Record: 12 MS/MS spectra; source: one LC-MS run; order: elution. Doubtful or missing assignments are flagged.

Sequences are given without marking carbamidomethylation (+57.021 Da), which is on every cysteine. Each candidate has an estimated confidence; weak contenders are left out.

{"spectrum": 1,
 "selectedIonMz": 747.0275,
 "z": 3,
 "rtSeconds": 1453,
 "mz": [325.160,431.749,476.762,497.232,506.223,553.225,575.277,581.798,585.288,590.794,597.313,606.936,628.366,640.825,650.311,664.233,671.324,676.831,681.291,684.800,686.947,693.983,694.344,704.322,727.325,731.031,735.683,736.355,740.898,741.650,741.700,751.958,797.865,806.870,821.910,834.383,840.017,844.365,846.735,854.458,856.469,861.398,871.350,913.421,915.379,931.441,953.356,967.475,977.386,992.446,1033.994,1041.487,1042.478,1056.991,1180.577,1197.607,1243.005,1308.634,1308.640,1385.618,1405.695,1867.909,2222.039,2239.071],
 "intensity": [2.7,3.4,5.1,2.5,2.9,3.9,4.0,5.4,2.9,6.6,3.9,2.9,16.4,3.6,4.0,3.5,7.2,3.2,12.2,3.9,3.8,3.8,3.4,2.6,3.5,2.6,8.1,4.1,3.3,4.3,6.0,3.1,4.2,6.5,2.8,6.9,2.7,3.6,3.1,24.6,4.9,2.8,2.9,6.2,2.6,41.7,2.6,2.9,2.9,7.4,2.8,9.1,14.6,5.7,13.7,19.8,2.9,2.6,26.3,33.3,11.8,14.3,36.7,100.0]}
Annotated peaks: 671.324 (y5); 834.383 (y6 +Y); 931.441 (y7 +P); 1385.618 (y11); 628.366 (b5); 854.458 (b7 +PE); 1180.577 (b10 +PND); 590.794 (b10(2+)); 1308.640 (b11 +Q); 1405.695 (b12 +P); 1042.478 (y8-NH3); 684.800 (y11-NH3(2+)); 694.344 (b12-H2O(2+)); 2239.071 (precursor); 553.225 (internal-PEPND)
Sequence: KKEELPEPNDQPYINHCK (0.90)
PTMs: only the fixed ones | Chemical formula: C97H151N27O32S | Cleavages seen: 6 of 17 | Observed mass: 2238.061 Da

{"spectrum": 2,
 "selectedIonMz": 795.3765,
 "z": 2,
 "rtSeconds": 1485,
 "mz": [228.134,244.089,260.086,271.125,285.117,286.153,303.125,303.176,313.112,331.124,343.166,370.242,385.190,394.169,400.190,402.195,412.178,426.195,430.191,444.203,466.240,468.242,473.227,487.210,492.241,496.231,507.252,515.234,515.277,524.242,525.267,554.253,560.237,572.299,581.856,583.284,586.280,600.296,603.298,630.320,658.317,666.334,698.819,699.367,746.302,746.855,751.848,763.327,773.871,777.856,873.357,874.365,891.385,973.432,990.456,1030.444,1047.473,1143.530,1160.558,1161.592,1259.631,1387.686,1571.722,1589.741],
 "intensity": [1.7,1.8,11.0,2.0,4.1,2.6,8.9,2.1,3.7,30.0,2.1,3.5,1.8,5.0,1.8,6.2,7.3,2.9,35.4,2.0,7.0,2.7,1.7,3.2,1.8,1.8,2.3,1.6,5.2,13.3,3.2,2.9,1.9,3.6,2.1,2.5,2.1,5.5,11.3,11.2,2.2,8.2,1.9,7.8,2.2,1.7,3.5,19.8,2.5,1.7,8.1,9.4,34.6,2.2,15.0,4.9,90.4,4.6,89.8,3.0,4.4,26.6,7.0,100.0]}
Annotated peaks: 303.176 (y2 +QR); 466.240 (y3 +Y); 603.298 (y4 +H); 763.327 (y5 +C); 891.385 (y6 +Q); 990.456 (y7 +V); 1047.473 (y8 +G); 524.242 (y8(2+)); 1160.558 (y9 +I); 1259.631 (y10 +V); 630.320 (y10(2+)); 1387.686 (y12 +GA); 260.086 (b3 +SDG); 331.124 (b4 +A); 430.191 (b5 +V); 600.296 (b7 +IG); 699.367 (b8 +V); 286.153 (y2-NH3); 746.302 (y5-NH3); 874.365 (y6-NH3); 973.432 (y7-NH3); 1030.444 (y8-NH3); 1143.530 (y9-NH3); 313.112 (b4-H2O); 412.178 (b5-H2O); 525.267 (b6-H2O); 554.253 (b11-NH3(2+)); 402.195 (a5); 572.299 (a7); 1589.741 (precursor); 228.134 (internal-VQ)
Sequence: SDGAVIGVQCHYQR (0.99)
PTMs: only the fixed ones | Chemical formula: C66H104N22O22S | Cleavages seen: 11 of 13 | Observed mass: 1588.738 Da

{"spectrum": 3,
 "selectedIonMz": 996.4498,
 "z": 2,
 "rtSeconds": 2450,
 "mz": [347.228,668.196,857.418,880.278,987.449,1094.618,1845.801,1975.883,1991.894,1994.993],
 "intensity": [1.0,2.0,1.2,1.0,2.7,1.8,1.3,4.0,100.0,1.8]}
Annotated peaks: 347.228 (y3 +VTK); 1094.618 (y10); 668.196 (b5); 1845.801 (b16); 880.278 (b7-H2O); 987.449 (precursor-H2O(2+)); 1991.894 (precursor)
Sequence: DYNCDTEPASHEILVTK (0.90)
PTMs: only the fixed ones | Chemical formula: C84H130N22O32S | Cleavages seen: 4 of 16 | Observed mass: 1990.885 Da

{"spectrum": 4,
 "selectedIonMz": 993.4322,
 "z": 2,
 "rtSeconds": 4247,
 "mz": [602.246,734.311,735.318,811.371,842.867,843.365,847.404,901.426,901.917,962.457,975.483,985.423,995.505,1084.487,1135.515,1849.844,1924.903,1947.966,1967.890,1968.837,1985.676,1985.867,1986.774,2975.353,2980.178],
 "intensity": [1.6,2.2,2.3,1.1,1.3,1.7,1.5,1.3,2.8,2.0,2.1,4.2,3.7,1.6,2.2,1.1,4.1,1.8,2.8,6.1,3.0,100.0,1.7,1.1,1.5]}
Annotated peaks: 811.371 (y6); 1084.487 (y8 +SW); 842.867 (y12(2+)); 602.246 (b5); 1985.867 (precursor); 843.365 (y12(2+)+i)
Sequence: DSVWNYHSWNEVYMR (0.90)
PTMs: none | Chemical formula: C90H120N24O26S | Cleavages seen: 4 of 14 | Observed mass: 1984.850 Da

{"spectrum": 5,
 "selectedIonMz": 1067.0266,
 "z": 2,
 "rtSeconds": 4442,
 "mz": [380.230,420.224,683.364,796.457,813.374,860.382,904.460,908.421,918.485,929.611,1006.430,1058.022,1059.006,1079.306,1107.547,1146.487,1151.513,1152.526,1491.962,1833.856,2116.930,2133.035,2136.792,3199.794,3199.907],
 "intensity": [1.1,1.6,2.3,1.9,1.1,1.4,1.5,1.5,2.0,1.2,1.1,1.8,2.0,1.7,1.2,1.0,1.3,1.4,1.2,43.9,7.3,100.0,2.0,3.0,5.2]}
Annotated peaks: 420.224 (y3 +CLK); 904.460 (y9); 1151.513 (y11 +SC); 1833.856 (y17); 683.364 (b7); 796.457 (b8 +L); 860.382 (y16-NH3(2+)); 908.421 (y17-H2O(2+)); 1058.022 (precursor-H2O(2+)); 2133.035 (precursor); 1152.526 (y11+i)
Sequence: SLVPQTGLWSCPSSAAACLK (0.90)
PTMs: only the fixed ones | Chemical formula: C92H149N25O29S2 | Cleavages seen: 6 of 19 | Observed mass: 2132.039 Da

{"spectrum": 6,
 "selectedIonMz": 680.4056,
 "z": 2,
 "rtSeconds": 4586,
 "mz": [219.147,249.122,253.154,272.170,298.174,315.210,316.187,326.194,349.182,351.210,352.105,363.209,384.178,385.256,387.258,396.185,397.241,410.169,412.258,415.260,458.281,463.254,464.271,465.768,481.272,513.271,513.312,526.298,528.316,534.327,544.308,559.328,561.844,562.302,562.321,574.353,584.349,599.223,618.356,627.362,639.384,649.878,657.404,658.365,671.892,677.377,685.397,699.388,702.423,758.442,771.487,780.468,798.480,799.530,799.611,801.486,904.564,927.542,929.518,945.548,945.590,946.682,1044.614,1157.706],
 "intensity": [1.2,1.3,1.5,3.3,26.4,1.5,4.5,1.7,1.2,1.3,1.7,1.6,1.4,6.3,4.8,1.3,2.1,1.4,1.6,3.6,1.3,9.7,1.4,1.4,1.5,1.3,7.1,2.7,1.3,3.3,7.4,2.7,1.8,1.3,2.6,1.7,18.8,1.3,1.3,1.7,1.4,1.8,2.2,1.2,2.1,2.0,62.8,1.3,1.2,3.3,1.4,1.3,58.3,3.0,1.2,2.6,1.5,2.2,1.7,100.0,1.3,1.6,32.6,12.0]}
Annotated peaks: 272.170 (y2 +PR); 385.256 (y3 +L); 513.312 (y4 +Q); 584.349 (y5 +A); 685.397 (y6 +T); 798.480 (y7 +I); 945.548 (y8 +F); 1044.614 (y9 +V); 1157.706 (y10 +L); 316.187 (b3 +TTL); 562.321 (b5 +VF); 780.468 (y7-H2O); 927.542 (y8-H2O); 464.271 (y8-H2O(2+)); 298.174 (b3-H2O); 397.241 (b4-H2O); 544.308 (b5-H2O); 758.442 (b7-H2O); 534.327 (a5); 671.892 (precursor-NH3(2+))
Sequence: TTLVFITAQLPR (0.99)
PTMs: none | Chemical formula: C63H106N16O17 | Cleavages seen: 9 of 11 | Observed mass: 1358.797 Da

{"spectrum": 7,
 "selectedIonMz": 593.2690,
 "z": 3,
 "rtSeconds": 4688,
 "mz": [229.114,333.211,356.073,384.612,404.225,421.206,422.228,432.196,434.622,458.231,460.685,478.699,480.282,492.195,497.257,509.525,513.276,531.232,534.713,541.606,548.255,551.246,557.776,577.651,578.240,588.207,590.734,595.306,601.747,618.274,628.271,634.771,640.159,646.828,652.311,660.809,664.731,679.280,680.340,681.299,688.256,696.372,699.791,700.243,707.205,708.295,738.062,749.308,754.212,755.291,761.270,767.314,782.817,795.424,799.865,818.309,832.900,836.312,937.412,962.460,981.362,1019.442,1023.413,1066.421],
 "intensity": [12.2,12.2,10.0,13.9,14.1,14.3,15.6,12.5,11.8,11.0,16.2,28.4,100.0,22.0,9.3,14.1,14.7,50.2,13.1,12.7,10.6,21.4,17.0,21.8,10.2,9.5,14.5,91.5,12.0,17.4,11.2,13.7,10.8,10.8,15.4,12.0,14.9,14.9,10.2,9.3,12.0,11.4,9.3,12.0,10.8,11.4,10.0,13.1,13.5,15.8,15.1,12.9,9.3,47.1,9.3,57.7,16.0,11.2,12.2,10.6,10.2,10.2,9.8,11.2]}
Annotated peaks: 333.211 (y3 +SVK); 480.282 (y4 +F); 595.306 (y5 +D); 795.424 (y7 +TV); 557.776 (y10(2+) +DGF); 836.312 (b7); 492.195 (b8(2+) +F); 660.809 (y12-H2O(2+)); 818.309 (b7-H2O); 1066.421 (b9-H2O)
Sequence: EFYHSDGFTVDFSVK (0.90)
PTMs: none | Chemical formula: C83H112N18O26 | Cleavages seen: 6 of 14 | Observed mass: 1776.785 Da

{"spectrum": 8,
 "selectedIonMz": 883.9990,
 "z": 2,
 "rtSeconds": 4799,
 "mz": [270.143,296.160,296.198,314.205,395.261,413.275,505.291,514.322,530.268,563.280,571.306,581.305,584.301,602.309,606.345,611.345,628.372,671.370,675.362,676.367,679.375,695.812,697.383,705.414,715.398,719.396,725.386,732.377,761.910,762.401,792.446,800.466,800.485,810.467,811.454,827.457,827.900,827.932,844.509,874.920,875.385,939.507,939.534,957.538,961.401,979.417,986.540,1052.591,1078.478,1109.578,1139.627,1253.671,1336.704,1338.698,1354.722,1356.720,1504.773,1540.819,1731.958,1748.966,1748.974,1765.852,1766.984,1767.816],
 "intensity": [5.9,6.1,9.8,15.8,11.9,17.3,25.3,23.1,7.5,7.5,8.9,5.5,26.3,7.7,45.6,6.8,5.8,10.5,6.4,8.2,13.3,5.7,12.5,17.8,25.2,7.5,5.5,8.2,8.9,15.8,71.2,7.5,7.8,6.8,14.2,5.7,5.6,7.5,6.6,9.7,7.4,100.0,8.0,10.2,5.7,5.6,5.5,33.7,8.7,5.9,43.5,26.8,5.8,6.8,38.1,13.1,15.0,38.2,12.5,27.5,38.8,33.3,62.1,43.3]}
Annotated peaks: 505.291 (y5); 606.345 (y6 +T); 705.414 (y7 +V); 792.446 (y8 +S); 939.507 (y9 +F); 1052.591 (y10 +L); 1139.627 (y11 +S); 1253.671 (y12 +N); 1354.722 (y13 +T); 1540.819 (y15 +SV); 827.457 (y16(2+) +I); 314.205 (b3 +LIS); 413.275 (b4 +V); 514.322 (b5 +T); 628.372 (b6 +N); 715.398 (b7 +S); 1336.704 (y13-H2O); 761.910 (y15-H2O(2+)); 762.401 (y15-NH3(2+)); 296.198 (b3-H2O); 395.261 (b4-H2O); 611.345 (b6-NH3); 697.383 (b7-H2O); 810.467 (b8-H2O); 811.454 (b8-NH3); 957.538 (b9-H2O); 1766.984 (precursor)
Sequence: LISVTNSLFSVTGTVTK (0.99)
PTMs: none | Chemical formula: C79H135N19O26 | Cleavages seen: 12 of 16 | Source protein: Apolipoprotein B-100-like (LOC109112641, A0A9Q9XJ94) | Position in protein: 905-921 | Observed mass: 1765.983 Da

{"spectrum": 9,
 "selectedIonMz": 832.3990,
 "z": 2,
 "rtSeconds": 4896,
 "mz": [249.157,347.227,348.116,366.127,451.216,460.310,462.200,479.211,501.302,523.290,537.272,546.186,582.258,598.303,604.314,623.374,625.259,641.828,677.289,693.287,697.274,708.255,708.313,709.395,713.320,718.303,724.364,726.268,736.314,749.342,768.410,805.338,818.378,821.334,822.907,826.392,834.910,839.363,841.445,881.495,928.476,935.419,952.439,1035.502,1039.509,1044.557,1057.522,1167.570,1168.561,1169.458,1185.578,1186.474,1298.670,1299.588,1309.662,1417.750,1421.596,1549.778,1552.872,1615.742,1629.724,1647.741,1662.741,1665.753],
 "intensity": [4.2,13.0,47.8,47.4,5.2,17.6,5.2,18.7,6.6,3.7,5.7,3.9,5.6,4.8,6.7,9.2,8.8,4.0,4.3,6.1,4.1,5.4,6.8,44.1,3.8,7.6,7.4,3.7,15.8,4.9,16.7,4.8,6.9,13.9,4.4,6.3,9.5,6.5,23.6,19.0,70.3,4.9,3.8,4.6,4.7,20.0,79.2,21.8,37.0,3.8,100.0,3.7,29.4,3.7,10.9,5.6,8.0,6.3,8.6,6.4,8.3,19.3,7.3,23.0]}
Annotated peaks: 347.227 (y3 +ISK); 460.310 (y4 +L); 623.374 (y5 +Y); 841.445 (y7 +MS); 928.476 (y8 +S); 1057.522 (y9 +E); 1185.578 (y10 +Q); 1298.670 (y11 +I); 366.127 (b3 +DSY); 479.211 (b4 +I); 736.314 (b6 +QE); 1039.509 (y9-H2O); 1167.570 (y10-H2O); 1168.561 (y10-NH3); 348.116 (b3-H2O); 718.303 (b6-H2O); 805.338 (b7-H2O); 1186.474 (b10-H2O); 451.216 (a4); 708.313 (a6)
Sequence: DSYIQESMSYLISK (0.99)
PTMs: none | Chemical formula: C73H114N16O26S | Cleavages seen: 8 of 13 | Observed mass: 1662.783 Da

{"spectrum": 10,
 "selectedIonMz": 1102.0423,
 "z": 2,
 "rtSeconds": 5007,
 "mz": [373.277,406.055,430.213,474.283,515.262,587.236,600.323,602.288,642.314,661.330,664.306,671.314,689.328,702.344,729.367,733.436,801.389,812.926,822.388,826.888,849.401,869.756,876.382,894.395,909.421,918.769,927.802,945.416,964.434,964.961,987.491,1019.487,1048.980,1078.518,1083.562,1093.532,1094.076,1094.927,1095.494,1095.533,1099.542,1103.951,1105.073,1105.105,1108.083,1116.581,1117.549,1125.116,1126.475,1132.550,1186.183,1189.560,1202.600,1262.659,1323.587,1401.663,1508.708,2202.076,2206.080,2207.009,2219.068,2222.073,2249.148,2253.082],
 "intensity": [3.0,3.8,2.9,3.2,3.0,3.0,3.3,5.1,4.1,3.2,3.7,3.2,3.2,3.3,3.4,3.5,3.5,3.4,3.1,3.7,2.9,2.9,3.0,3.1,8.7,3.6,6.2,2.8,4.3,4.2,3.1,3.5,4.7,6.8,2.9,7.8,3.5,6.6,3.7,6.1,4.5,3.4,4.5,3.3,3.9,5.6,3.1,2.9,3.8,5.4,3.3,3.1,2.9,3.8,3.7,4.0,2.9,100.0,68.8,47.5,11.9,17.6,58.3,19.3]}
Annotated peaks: 474.283 (y3 +WIR); 729.367 (y12(2+)); 801.389 (y14(2+) +SG); 602.288 (b5); 689.328 (b6 +S); 909.421 (b8 +GY); 1093.532 (b10 +AL); 671.314 (b6-H2O); 661.330 (a6)
Sequence: LSCQISGYALTDYGTVWIR (0.90)
PTMs: only the fixed ones | Chemical formula: C99H151N25O30S | Cleavages seen: 6 of 18 | Source protein: Ig-like domain-containing protein (A0A8C1P0X0) | Position in protein: 29-47 | Observed mass: 2202.070 Da

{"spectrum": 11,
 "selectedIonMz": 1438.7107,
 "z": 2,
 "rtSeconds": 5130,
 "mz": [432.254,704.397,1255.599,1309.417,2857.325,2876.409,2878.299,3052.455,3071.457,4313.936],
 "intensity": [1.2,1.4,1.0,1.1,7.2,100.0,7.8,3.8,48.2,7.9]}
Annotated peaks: 432.254 (y4); 704.397 (b6); 2876.409 (precursor)
Sequence: IQVIYSPQTSCGISLYNDEYLLSGR (0.60)
Observed mass: 2875.407 Da

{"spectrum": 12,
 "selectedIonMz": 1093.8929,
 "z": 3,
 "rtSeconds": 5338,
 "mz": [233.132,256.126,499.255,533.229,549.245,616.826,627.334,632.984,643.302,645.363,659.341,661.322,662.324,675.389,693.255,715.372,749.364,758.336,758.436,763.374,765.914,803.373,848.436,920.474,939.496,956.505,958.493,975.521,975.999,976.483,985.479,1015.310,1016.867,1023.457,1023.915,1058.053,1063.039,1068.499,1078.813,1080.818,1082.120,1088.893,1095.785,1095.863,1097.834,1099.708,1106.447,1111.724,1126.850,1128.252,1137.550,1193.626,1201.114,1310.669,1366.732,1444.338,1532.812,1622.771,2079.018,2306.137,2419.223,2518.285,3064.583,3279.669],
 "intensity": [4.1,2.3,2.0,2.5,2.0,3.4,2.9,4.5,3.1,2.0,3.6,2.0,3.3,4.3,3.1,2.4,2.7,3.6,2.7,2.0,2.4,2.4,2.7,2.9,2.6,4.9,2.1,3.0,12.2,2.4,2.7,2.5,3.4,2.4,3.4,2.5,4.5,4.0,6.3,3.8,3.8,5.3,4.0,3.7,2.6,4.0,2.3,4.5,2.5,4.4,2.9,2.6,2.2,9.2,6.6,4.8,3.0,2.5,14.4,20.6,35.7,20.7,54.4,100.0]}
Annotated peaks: 749.364 (y7); 848.436 (y8 +V); 976.483 (y10 +GA); 2079.018 (y21); 2306.137 (y23 +NL); 2419.223 (y24 +L); 2518.285 (y25 +V); 1366.732 (y27(2+) +LT); 661.322 (b6); 499.255 (y5-H2O); 958.493 (y10-H2O); 1201.114 (y24-H2O(2+)); 643.302 (b6-H2O); 956.505 (b9-H2O); 3279.669 (precursor)
Sequence: SEPYALTVLNLEPHAQLSPSVGGAVMTIGDGR (0.90)
PTMs: none | Chemical formula: C143H231N39O47S | Cleavages seen: 9 of 31 | Source protein: Uncharacterized protein LOC109087835 (LOC109087835, A0A9Q9XUI2) | Position in protein: 90-121 | Observed mass: 3278.657 Da

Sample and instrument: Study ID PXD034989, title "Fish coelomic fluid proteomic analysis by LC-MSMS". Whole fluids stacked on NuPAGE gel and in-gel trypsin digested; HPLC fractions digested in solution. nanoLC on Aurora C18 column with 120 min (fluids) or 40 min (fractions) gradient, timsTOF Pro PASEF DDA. Proteolysis: trypsin. Spectra were acquired on timsTOF Pro.